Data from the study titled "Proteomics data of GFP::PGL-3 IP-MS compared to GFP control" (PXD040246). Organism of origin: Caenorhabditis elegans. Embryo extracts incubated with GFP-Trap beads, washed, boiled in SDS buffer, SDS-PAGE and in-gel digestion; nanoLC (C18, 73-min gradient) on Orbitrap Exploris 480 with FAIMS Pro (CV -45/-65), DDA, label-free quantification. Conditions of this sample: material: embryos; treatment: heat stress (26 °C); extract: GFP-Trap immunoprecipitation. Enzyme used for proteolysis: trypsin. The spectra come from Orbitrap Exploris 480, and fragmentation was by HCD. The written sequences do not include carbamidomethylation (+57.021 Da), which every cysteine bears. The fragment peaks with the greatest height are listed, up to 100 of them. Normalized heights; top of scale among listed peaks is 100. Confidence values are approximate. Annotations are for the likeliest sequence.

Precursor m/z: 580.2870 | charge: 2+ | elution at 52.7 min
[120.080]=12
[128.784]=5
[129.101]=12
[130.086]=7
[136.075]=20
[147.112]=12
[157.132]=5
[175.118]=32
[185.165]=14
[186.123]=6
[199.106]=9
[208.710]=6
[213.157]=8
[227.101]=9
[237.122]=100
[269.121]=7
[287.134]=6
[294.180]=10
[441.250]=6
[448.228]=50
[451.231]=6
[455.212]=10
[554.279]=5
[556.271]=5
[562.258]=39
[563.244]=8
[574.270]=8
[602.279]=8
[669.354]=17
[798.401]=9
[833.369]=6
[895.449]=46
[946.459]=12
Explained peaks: 120.080 (Imm-F), 129.101 (y(1)-H2O), 130.086 (y(1)-NH3), 136.075 (Imm-Y), 147.112 (y(1)), 199.106 (internal-PE-CO), 227.101 (internal-PE), 237.122 (a(2)), 294.180 (y(2)), 441.250 (y(3)), 448.228 (y(7)^2), 455.212 (internal-PELD), 556.271 (y(4)), 602.279 (internal-PELDF), 669.354 (y(5)), 798.401 (y(6)), 895.449 (y(7))
Peptide call: TYPELDFFK, 0.99
Modifications: none
Calculated monoisotopic mass: 1158.5597 Da
Precursor mass error: -0.2 ppm
Explained intensity: 67%
Backbone bonds with an ion: 7 of 8
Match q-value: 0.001
Source protein: Rab GTPase-activating protein eat-17 (eat-17, S6F527)
Location: 219-227
Species: Caenorhabditis elegans
Measured neutral mass: 1158.559 Da